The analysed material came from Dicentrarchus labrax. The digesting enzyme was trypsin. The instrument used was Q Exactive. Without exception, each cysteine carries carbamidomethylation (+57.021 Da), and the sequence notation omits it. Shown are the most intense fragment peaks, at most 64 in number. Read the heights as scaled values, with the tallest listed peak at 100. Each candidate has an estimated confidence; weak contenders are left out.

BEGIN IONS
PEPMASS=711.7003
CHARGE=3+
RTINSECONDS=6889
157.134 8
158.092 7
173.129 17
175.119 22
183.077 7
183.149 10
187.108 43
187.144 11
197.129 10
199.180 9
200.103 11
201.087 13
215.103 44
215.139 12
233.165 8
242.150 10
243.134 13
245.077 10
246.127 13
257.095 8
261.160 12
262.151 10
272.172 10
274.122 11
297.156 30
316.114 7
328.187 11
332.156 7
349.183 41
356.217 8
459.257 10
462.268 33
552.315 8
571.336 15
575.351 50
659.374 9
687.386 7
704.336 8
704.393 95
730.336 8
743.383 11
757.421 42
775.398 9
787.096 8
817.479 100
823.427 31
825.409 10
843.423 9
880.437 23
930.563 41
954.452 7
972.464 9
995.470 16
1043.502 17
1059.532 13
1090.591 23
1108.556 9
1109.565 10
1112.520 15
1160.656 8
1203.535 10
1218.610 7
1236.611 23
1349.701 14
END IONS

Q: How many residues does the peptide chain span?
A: 20 residues.

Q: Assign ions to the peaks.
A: 817.479: y(7) | 704.393: y(6) | 575.351: y(5) | 349.183: y(3) | 930.563: y(8) | 462.268: y(4) | 1090.591: y(9) | 175.119: y(1) | 1043.502: b(11) | 243.134: int(IE) | 201.087: b(2) | 246.127: int(CL-CO) | 215.139: int(IE-CO) | 274.122: int(CL) | 245.077: int(DE) | 262.151: y(2) | 825.409: b(9)-H2O | 1203.535: b(12) | 972.464: b(10) | 843.423: b(9) | 356.217: int(LIE) | 552.315: b(6)-H2O | 158.092: y(1)-NH3 | 183.077: b(2)-H2O | 332.156: y(3)-NH3 | 954.452: b(10)-H2O | 316.114: int(DEA)

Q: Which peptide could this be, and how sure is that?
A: EAIKGAGTDEACLIEILSSR - secure